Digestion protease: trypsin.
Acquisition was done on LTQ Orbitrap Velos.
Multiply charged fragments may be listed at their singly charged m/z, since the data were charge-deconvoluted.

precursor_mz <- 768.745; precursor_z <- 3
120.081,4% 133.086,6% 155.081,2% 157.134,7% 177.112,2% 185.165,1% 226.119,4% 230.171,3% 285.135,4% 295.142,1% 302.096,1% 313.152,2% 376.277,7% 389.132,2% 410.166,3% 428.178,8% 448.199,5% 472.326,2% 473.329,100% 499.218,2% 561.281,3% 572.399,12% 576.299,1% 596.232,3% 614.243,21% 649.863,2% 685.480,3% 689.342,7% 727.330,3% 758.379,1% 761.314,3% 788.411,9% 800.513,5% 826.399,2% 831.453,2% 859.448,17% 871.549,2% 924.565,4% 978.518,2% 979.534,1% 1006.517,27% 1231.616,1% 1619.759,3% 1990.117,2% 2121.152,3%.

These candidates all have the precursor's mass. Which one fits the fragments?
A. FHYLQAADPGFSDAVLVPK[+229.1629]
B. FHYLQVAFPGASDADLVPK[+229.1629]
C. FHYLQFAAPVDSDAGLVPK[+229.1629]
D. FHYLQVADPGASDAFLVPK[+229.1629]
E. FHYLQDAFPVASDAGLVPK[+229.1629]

Answer: B

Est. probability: 0.99
Ions assigned:
immonium F: 120.081
int. PG: 155.081
int. PGA: 226.119
whole tag: 230.171
b2: 285.135
int. DAD: 302.096
int. PGAS: 313.152
y1: 376.277
int. SDAD: 389.132
int. PGASD: 428.178
b3: 448.199
y2: 473.329
int. PGASDA: 499.218
b4: 561.281
y3: 572.399
y11 2+: 649.863
y4: 685.480
b5: 689.342
b6: 788.411
y5: 800.513
a7: 831.453
b7: 859.448
y6: 871.549
a8: 978.518
b8: 1006.517
b15: 1619.759